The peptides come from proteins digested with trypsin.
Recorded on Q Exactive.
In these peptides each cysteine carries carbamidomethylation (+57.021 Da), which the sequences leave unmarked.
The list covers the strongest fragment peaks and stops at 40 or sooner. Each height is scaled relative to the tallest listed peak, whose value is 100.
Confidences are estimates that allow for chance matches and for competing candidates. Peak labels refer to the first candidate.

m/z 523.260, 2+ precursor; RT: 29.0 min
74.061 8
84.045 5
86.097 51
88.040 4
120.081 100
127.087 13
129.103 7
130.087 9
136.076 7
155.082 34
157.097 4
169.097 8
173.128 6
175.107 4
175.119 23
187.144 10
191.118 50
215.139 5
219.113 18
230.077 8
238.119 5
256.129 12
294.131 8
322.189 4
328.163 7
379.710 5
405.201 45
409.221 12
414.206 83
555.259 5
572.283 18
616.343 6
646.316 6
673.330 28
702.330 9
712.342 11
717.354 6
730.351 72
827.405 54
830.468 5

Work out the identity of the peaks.
- 175.119: y1
- 322.189: y2
- 409.221: y3
- 572.283: y4
- 673.330: y5
- 730.351: y6
- 827.405: y7
- 414.206: y7++
- 219.113: b2
- 555.259: y4-NH3
- 328.163: y5-H2O++
- 712.342: y6-H2O
- 405.201: y7-H2O++
- 191.118: a2
- 127.087: PG-CO internal
- 155.082: PG internal
- 169.097: AP internal
- 238.119: PGT-H2O internal
- 256.129: PGT internal
- 74.061: imm(T)
- 120.081: imm(F)
- 136.076: imm(Y)

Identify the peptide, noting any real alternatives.
* FAPGTYSFR	firm

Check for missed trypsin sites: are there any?
Missed cleavages: none.

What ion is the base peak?
You are looking at imm(F) at m/z 120.081, which corresponds to the immonium ion of phenylalanine.

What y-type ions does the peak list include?
y1, y2, y3, y4, y5, y6 and y7.